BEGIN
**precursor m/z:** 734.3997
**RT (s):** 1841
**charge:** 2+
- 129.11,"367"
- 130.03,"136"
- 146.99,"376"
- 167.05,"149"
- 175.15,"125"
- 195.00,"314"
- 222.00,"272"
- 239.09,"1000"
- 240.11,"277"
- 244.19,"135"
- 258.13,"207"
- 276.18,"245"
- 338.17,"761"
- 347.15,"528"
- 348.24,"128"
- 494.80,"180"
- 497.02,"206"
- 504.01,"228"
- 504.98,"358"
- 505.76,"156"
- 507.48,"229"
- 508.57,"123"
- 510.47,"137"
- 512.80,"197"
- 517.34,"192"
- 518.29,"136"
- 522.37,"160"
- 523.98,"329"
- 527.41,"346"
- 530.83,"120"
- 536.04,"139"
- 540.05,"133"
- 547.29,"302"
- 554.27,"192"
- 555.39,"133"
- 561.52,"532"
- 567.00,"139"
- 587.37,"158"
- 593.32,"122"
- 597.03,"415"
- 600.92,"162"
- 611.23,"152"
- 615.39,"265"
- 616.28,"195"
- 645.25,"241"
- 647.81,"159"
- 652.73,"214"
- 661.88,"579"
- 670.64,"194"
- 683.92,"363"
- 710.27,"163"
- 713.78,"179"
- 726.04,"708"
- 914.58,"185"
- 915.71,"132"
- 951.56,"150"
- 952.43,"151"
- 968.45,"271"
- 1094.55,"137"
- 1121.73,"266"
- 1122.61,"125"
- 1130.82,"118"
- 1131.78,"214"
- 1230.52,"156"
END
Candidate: THVTDRLQGIAEK (confidence 99%)
PTMs: none | Elemental formula: C62H106N20O21 | Precursor error: +0.5 ppm | Bonds covered: 11 of 12 | Measured neutral mass: 1466.785 Da | Order taken from the database: T4-D5
Fragment assignments:
* 129.11 = y1-H2O
* 146.99 = y1
* 239.09 = b2
* 258.13 = y2-H2O
* 276.18 = y2
* 338.17 = b3
* 347.15 = y3
* 504.98 = b9++
* 517.34 = y5
* 554.27 = b5
* 561.52 = b10++
* 597.03 = b11++
* 615.39 = y11++
* 645.25 = y6
* 683.92 = y12++
* 710.27 = b6
* 914.58 = y8
* 915.71 = y8 13C
* 951.56 = b8
* 1121.73 = b10
* 1122.61 = b10 13C

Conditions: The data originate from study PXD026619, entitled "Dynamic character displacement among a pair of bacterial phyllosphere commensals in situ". The study's record names Rhizobium sp. Leaf68 and Sphingomonas sp. Leaf257. Cell pellets lysed in urea with sonication, reduced, alkylated, trypsin digested, C18 desalted; analysed by nanoUPLC on Orbitrap Fusion Tribrid, 3% ACN/0.1% FA resolubilization. Protein digestion was performed with trypsin. MS2 spectra: HCD, acquired on Orbitrap Fusion. Fragment m/z values are accurate only to about 0.5.